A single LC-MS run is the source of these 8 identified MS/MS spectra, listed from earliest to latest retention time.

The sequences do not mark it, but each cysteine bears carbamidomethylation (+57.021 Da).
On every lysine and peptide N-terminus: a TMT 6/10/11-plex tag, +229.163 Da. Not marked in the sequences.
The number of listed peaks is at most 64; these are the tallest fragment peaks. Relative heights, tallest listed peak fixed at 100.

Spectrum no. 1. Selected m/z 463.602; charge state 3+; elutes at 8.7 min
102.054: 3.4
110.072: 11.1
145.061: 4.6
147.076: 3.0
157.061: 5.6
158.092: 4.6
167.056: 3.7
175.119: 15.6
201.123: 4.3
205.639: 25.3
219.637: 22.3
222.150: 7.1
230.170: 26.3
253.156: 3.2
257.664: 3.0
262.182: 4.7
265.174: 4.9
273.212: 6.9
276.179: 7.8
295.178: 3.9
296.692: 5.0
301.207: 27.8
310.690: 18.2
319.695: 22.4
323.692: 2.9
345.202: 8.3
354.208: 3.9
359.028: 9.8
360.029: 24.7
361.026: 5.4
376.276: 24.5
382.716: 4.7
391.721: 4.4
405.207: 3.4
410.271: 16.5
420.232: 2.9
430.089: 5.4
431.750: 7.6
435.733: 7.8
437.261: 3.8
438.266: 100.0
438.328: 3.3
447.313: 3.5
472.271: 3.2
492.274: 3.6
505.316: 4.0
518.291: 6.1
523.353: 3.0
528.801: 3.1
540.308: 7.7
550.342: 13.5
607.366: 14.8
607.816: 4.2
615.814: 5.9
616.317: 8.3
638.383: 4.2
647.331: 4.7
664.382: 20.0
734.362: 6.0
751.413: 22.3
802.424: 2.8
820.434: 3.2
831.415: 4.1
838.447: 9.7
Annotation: 376.28 is y1 +K; 550.34 is y3 +SS; 607.37 is y4 +G; 664.38 is y5 +G; 751.41 is y6 +S; 838.45 is y7 +S; 301.21 is b1 +A; 438.27 is b2 +H; 219.64 is b2++; 276.18 is b3++ +L; 638.38 is b4 +S; 319.70 is b4++; 391.72 is b6++ +SG; 420.23 is b7++ +G; 295.18 is y4-H2O++; 323.69 is y5-H2O++; 820.43 is y7-H2O; 310.69 is b4-H2O++; 354.21 is b5-H2O++; 382.72 is b6-H2O++; 273.21 is a1; 410.27 is a2; 523.35 is a3; 145.06 is internal SG; 201.12 is internal LS; 110.07 is H immonium; 230.17 is tag ion
Suggested sequence: AHLSSGGSSK
P(correct): 99%
Measured neutral mass: 1387.784 Da
Looks chimeric with: GRNPSELTER [z=3] - 175.12 is y1; 405.21 is y3; 518.29 is y4; 647.33 is y5; 831.42 is y7

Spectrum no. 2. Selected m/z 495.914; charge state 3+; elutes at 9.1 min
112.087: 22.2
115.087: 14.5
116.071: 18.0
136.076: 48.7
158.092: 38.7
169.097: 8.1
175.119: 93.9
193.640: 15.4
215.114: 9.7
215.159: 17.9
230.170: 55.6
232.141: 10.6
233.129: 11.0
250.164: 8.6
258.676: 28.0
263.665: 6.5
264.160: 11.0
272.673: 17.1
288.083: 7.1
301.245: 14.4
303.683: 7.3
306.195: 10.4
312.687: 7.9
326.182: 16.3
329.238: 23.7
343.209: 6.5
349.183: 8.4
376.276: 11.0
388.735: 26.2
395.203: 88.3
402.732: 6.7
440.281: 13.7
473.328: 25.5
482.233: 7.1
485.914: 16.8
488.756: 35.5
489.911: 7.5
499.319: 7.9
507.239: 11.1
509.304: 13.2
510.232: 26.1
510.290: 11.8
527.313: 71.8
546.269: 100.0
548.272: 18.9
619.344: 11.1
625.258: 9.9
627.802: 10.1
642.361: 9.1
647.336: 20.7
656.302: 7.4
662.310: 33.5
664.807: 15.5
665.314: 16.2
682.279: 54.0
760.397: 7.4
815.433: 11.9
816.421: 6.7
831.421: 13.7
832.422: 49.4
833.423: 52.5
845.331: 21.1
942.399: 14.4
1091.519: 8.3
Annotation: 175.12 is y1 +R; 232.14 is y2 +G; 395.20 is y3 +Y; 510.23 is y4 +D; 625.26 is y5 +D; 682.28 is y6 +G; 942.40 is y8 +PY; 193.64 is b1++ +R; 272.67 is b3++ +AS; 402.73 is b5++ +PY; 488.76 is b7++ +GD; 546.27 is b8++ +D; 627.80 is b9++ +Y; 158.09 is y1-NH3; 215.11 is y2-NH3; 440.28 is b2-NH3; 527.31 is b3-NH3; 263.67 is b3-H2O++; 264.16 is b3-NH3++; 312.69 is b4-NH3++; 489.91 is parent-H2O+++; 288.08 is internal GDD; 112.09 is R-NH3 immonium; 136.08 is Y immonium; 230.17 is tag ion
Suggested sequence: RASPYGDDYGR
P(correct): 99%
Protein's organism: Gallus gallus; Measured neutral mass: 1484.720 Da

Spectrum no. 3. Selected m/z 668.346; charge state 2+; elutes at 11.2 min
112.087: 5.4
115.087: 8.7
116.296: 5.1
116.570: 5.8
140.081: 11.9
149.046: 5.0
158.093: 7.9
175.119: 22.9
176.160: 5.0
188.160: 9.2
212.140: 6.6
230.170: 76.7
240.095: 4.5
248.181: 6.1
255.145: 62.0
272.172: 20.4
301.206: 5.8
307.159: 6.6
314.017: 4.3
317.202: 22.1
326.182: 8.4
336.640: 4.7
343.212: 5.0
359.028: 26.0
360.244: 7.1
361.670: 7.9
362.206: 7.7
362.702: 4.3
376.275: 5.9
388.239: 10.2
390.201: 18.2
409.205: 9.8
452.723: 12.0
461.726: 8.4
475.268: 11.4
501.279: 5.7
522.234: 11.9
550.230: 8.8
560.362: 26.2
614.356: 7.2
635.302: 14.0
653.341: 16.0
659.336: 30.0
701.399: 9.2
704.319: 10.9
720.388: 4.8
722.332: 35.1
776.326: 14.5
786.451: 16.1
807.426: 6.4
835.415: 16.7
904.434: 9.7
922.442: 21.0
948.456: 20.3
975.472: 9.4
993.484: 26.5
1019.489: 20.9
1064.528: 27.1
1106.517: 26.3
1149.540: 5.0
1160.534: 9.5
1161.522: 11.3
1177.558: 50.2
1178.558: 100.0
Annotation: 175.12 is y1 +R; 272.17 is y2 +P; 343.21 is y3 +A; 501.28 is y5 +SA; 614.36 is y6 +I; 701.40 is y7 +S; 948.46 is y9 +SC; 1019.49 is y10 +A; 317.20 is b1 +S; 388.24 is b2 +A; 475.27 is b3 +S; 635.30 is b4 +C; 722.33 is b5 +S; 835.42 is b6 +I; 922.44 is b7 +S; 993.48 is b8 +A; 1064.53 is b9 +A; 158.09 is y1-NH3; 255.15 is y2-NH3; 326.18 is y3-NH3; 704.32 is b5-H2O; 904.43 is b7-H2O; 975.47 is b8-H2O; 360.24 is a2; 807.43 is a6; 659.34 is parent-H2O++; 112.09 is R-NH3 immonium; 230.17 is tag ion
Suggested sequence: SASCSISAAPR
P(correct): 99%
Protein's organism: Gallus gallus; Measured neutral mass: 1334.677 Da

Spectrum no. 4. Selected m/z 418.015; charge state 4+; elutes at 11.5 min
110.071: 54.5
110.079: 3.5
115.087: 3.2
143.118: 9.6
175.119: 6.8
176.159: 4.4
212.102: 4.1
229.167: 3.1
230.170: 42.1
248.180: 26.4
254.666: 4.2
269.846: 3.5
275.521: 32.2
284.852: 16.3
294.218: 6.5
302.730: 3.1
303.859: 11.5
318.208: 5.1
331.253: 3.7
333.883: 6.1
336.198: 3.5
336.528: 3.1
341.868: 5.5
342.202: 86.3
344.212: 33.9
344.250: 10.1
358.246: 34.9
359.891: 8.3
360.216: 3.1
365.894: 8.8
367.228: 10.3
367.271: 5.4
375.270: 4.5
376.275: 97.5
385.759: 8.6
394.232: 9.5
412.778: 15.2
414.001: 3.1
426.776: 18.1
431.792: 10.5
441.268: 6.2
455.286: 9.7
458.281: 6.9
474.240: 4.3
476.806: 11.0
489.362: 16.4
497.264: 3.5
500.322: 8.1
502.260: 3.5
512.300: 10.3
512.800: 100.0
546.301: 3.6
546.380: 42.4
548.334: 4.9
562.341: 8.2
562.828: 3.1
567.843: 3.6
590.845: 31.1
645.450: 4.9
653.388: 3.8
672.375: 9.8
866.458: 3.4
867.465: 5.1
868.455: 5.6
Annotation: 376.28 is y1 +K; 489.36 is y2 +L; 546.38 is y3 +G; 645.45 is y4 +V; 294.22 is b1++ +K; 358.25 is b2++ +Q; 426.78 is b3++ +H; 284.85 is b3+++; 455.29 is b4++ +G; 303.86 is b4+++; 512.80 is b5++ +D; 342.20 is b5+++; 590.85 is b7++ +VG; 394.23 is b7+++; 110.07 is H immonium; 230.17 is tag ion
Suggested sequence: KQHGDVGLK
P(correct): 99%
Protein's organism: Gallus gallus; Measured neutral mass: 1668.031 Da

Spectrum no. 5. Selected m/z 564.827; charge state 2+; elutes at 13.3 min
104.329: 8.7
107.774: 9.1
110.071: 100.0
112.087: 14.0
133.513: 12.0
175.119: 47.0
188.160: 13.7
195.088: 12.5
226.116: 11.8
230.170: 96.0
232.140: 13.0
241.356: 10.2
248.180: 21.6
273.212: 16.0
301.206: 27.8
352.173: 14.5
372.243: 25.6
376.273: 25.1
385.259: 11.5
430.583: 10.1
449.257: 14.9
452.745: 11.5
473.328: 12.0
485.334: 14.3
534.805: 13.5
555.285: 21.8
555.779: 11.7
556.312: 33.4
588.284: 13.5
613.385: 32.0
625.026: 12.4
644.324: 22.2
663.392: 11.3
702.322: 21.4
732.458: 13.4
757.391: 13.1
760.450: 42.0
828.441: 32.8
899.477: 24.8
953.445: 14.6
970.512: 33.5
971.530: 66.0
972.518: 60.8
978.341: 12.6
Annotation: 175.12 is y1 +R; 232.14 is y2 +G; 644.32 is y6; 828.44 is y8 +AI; 301.21 is b1 +A; 372.24 is b2 +A; 613.39 is b5 +IGA; 760.45 is b6 +F; 449.26 is b7++ +H; 352.17 is y3-NH3; 273.21 is a1; 732.46 is a6; 556.31 is parent-NH3++; 195.09 is internal HG; 110.07 is H immonium; 112.09 is R-NH3 immonium; 230.17 is tag ion
Suggested sequence: AAIGAFHGR
P(correct): 99%
Protein's organism: Gallus gallus; Measured neutral mass: 1127.639 Da

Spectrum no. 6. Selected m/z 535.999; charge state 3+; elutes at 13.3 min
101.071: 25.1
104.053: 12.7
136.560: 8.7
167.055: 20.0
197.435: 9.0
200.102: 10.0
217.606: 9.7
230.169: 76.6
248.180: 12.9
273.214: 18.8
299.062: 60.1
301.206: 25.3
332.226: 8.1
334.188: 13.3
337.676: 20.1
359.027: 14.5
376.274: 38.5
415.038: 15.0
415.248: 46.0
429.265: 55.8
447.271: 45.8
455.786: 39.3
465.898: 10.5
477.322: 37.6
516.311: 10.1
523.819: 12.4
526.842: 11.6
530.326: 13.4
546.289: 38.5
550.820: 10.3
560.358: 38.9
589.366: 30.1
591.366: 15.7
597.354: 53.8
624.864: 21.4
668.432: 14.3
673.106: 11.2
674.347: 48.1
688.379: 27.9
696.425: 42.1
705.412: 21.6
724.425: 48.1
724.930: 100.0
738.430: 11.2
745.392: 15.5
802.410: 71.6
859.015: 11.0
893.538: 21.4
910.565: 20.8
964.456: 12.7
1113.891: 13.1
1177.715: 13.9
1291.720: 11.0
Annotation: 376.27 is y1 +K; 560.36 is y3 +PS; 910.57 is y6 +PPR; 455.79 is y6++; 1177.72 is y9 +PAV; 589.37 is y9++; 301.21 is b1 +A; 429.27 is b2 +Q; 597.35 is b4 +PA; 696.43 is b5 +V; 523.82 is b8++ +PPR; 893.54 is y6-NH3; 447.27 is y6-NH3++; 273.21 is a1; 668.43 is a5; 530.33 is parent-NH3+++; 101.07 is Q immonium; 230.17 is tag ion
Suggested sequence: AQPAVPPRPSK
P(correct): 99%
Protein's organism: Gallus gallus; Measured neutral mass: 1604.975 Da
Looks chimeric with: NAMQAGVNNTK [z=3] - 415.25 is b2; 477.32 is y2; 546.29 is b3; 591.37 is y3; 674.35 is b4; 705.41 is y4; 802.41 is b6

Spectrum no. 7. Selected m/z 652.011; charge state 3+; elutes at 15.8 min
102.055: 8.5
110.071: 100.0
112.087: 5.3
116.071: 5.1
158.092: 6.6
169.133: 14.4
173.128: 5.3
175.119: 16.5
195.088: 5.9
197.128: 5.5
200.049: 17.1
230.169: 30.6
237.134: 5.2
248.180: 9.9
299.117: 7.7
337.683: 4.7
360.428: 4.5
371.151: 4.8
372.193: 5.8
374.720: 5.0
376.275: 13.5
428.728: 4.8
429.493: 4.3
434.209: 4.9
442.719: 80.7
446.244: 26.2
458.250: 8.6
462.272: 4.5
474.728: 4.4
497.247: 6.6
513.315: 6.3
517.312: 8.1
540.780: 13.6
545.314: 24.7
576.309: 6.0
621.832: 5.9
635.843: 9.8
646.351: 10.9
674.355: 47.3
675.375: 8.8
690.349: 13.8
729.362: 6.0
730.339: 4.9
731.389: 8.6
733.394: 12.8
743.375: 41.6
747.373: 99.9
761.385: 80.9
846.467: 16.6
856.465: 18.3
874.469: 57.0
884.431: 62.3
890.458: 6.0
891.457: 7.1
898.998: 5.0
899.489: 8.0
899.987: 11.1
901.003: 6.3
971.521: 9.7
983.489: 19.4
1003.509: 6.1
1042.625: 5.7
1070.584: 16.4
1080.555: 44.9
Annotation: 175.12 is y1 +R; 462.27 is y4 +SLS; 576.31 is y5 +N; 690.35 is y6 +N; 747.37 is y7 +G; 884.43 is y8 +H; 442.72 is y8++; 983.49 is y9 +V; 1080.56 is y10 +P; 540.78 is y10++; 446.24 is b2 +SE; 545.31 is b3 +V; 674.36 is b4 +E; 761.39 is b5 +S; 874.47 is b6 +L; 971.52 is b7 +P; 1070.58 is b8 +V; 890.46 is b15++; 158.09 is y1-NH3; 729.36 is y7-H2O; 730.34 is y7-NH3; 434.21 is y8-NH3++; 743.38 is b5-H2O; 856.47 is b6-H2O; 517.31 is a3; 733.39 is a5; 169.13 is internal PV-CO; 195.09 is internal HG; 197.13 is internal PV; 237.13 is internal VH; 102.06 is E immonium; 110.07 is H immonium; 112.09 is R-NH3 immonium; 230.17 is tag ion
Suggested sequence: SEVESLPVHGNNSLSR
P(correct): 99%
Protein's organism: Gallus gallus; Measured neutral mass: 1953.011 Da

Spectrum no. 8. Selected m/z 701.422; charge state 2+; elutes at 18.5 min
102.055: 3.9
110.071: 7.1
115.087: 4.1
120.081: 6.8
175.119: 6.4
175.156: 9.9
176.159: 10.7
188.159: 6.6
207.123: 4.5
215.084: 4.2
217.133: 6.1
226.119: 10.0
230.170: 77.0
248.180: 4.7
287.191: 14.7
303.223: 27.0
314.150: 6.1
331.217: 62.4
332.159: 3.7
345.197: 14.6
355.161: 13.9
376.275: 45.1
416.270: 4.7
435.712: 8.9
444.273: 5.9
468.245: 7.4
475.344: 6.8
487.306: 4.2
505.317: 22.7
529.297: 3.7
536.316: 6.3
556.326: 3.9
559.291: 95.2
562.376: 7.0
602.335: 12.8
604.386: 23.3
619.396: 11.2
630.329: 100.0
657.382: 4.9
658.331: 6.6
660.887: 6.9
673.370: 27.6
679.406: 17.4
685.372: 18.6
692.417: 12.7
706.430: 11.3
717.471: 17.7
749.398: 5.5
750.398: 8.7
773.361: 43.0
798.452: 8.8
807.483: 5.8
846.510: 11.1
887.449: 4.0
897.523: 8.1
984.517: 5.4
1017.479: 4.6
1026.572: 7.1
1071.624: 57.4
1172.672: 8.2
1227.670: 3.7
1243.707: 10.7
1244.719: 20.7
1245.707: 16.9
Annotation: 376.28 is y1 +K; 505.32 is y2 +E; 604.39 is y3 +V; 717.47 is y4 +I; 846.51 is y5 +E; 1071.62 is y7 +PQ; 536.32 is y7++; 331.22 is b1 +T; 556.33 is b3 +PQ; 685.37 is b4 +E; 798.45 is b5 +I; 897.52 is b6 +V; 1026.57 is b7 +E; 487.31 is y2-H2O; 303.22 is a1; 692.42 is parent-H2O++; 355.16 is internal PQE; 468.25 is internal PQEI; 102.06 is E immonium; 230.17 is tag ion
Suggested sequence: TPQEIVEK
P(correct): 99%
Protein's organism: Gallus gallus; Measured neutral mass: 1400.829 Da

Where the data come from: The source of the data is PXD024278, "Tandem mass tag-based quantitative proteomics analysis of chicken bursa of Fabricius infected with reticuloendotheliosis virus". Species of origin: Gallus gallus. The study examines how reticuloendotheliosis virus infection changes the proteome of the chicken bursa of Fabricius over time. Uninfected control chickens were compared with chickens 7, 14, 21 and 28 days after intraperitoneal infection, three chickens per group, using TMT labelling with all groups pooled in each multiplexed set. Conditions of this sample: strain: specific-pathogen-free chicken; material: bursa of Fabricius; fraction: 8. Proteins were cut into peptides with trypsin. The instrument was Q Exactive Plus, and the fragmentation method was HCD.